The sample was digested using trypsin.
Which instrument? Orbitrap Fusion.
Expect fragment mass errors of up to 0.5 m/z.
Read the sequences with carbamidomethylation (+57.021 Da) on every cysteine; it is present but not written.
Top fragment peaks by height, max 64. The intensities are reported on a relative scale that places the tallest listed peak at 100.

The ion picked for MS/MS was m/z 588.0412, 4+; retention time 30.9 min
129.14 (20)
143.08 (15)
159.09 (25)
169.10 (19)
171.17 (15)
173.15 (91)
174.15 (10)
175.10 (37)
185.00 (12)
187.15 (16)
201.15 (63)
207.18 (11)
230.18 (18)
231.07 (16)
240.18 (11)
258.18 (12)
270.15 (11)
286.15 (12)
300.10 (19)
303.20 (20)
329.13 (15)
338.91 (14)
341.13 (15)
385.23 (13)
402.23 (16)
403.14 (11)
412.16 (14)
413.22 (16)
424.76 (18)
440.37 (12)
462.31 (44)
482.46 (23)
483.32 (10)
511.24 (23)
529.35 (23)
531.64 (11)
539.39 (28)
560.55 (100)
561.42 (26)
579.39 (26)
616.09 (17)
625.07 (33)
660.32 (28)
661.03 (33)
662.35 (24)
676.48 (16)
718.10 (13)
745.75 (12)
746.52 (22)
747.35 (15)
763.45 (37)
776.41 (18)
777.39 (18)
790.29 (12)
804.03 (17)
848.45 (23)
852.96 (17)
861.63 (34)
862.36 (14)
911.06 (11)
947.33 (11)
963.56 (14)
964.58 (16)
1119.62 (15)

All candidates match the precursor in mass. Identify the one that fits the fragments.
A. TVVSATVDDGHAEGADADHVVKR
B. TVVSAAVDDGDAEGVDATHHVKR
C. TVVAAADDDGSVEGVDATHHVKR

B

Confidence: 99%
Identified fragments:
* 175.10 = y1
* 303.20 = y2
* 402.23 = y3
* 539.39 = y4
* 270.15 = y4++
* 676.48 = y5
* 338.91 = y5++
* 777.39 = y6
* 848.45 = y7
* 424.76 = y7++
* 963.56 = y8
* 482.46 = y8++
* 1119.62 = y10
* 560.55 = y10++
* 625.07 = y11++
* 660.32 = y12++
* 718.10 = y13++
* 746.52 = y14++
* 804.03 = y15++
* 861.63 = y16++
* 911.06 = y17++
* 201.15 = b2
* 300.10 = b3
* 529.35 = b6
* 286.15 = y2-NH3
* 385.23 = y3-NH3
* 511.24 = b6-H2O
* 173.15 = a2